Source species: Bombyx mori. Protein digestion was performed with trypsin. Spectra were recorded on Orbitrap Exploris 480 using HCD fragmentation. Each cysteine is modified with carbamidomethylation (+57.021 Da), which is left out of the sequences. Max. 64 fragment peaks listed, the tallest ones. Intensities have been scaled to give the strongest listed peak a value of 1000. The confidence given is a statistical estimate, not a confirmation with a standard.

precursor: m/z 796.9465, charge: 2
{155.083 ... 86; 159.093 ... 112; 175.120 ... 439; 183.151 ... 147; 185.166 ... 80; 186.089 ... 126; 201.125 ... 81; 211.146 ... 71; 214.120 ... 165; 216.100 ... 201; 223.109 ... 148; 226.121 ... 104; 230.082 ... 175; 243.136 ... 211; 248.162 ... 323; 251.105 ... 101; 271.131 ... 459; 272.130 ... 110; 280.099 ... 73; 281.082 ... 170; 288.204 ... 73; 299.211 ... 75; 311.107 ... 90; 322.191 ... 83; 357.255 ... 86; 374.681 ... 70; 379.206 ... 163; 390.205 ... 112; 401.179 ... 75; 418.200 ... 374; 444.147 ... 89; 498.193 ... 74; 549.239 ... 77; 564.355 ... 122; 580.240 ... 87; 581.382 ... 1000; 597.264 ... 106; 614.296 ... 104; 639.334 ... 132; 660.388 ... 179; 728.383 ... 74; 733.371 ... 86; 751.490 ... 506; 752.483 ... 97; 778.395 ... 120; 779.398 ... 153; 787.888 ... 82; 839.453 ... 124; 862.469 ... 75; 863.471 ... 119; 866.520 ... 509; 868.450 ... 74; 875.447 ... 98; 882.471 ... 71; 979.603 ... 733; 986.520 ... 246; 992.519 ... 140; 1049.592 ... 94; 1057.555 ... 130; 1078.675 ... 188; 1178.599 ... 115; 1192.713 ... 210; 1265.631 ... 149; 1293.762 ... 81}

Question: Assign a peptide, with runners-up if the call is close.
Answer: {"ANNTNVIDGIPPIVR": 0.99}

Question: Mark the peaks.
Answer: 175.120 -> y1, 581.382 -> y5, 751.490 -> y7, 866.520 -> y8, 979.603 -> y9, 1078.675 -> y10, 1192.713 -> y11, 1293.762 -> y12, 186.089 -> b2, 401.179 -> b4, 614.296 -> b6, 564.355 -> y5-NH3, 498.193 -> b5-NH3, 597.264 -> b6-NH3, 183.151 -> internal-IP-CO, 211.146 -> internal-IP, 214.120 -> internal-NV, 216.100 -> internal-NT

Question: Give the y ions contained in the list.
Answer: y1, y5, y7, y8, y9, y10, y11 and y12.

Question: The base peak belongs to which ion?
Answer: The signal at m/z 581.382 corresponds to y5, namely the last 5 residues (PPIVR), charge 1+.

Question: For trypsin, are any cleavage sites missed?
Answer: No site was missed.